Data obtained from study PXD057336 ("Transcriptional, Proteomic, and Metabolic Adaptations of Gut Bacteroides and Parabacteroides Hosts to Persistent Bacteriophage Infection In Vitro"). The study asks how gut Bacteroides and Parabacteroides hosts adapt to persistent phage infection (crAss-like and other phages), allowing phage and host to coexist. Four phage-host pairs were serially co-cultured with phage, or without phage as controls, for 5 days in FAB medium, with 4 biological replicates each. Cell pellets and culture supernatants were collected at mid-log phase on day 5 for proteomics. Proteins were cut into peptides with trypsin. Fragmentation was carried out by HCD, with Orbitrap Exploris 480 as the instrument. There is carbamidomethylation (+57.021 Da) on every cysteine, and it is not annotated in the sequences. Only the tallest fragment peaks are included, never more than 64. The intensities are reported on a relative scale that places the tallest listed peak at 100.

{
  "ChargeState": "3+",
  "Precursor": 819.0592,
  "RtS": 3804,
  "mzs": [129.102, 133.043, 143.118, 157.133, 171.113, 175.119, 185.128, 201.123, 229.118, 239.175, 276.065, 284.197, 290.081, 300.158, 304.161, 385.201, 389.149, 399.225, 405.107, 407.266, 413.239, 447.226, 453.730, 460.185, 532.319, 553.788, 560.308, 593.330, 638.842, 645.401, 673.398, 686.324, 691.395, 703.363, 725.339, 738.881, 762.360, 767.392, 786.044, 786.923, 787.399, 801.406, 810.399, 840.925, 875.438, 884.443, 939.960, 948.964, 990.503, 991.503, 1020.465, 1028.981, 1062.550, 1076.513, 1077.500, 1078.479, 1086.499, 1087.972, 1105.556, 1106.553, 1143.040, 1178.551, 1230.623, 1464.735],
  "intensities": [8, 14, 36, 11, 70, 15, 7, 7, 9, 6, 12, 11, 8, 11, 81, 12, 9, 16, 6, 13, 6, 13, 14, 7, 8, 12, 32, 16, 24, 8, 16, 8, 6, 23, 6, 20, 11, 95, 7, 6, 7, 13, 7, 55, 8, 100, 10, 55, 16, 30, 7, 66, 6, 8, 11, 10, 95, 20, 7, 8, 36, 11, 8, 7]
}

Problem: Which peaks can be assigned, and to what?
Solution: 175.12 -> y1, 304.16 -> y2, 385.20 -> y6^2+, 453.73 -> y7^2+, 553.79 -> y9^2+, 638.84 -> y11^2+, 703.36 -> y12^2+, 738.88 -> y13^2+, 767.39 -> y14^2+, 840.93 -> y15^2+, 884.44 -> y16^2+, 948.96 -> y17^2+, 1028.98 -> y18^2+, 1086.50 -> y19^2+, 1143.04 -> y20^2+, 762.36 -> y20^3+, 1178.55 -> y21^2+, 171.11 -> b2, 284.20 -> b3, 399.23 -> b4, 1076.51 -> b20^2+, 875.44 -> y16-H2O^2+, 939.96 -> y17-H2O^2+, 1020.47 -> y18-NH3^2+, 143.12 -> a2, 157.13 -> internal AL-CO, 185.13 -> internal AL, 201.12 -> internal TV, 229.12 -> internal LD, 276.07 -> internal DC, 290.08 -> internal CE, 300.16 -> internal ALD, 389.15 -> internal LDC, 405.11 -> internal DCE, 460.19 -> internal ALDC, 133.04 -> imm(C(cam))

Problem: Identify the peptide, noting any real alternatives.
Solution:
1. VALDCESFGAEGITVHPRPDER - 99%